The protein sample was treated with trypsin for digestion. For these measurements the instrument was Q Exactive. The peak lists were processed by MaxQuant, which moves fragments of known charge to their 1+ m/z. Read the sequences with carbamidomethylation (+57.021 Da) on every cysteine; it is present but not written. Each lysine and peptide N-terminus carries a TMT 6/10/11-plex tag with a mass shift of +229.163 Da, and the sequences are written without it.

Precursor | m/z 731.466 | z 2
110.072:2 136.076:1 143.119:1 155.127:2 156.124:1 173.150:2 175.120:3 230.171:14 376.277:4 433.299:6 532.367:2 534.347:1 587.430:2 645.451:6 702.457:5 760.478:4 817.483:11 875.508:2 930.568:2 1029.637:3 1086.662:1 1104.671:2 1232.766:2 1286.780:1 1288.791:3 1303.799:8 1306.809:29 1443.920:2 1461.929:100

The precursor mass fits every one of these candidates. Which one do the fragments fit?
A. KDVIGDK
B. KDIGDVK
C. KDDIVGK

C, namely KDDIVGK. Matched b and y ions: 6 for A, 6 for B and 12 for C.

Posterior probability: 99%
Identified fragments:
1461.93: precursor
230.17: intact tag
817.48: b3
645.45: y4
433.30: y2
702.46: b2
760.48: y5
376.28: y1
1029.64: b5
532.37: y3
930.57: b4
587.43: b1
875.51: y6
1086.66: b6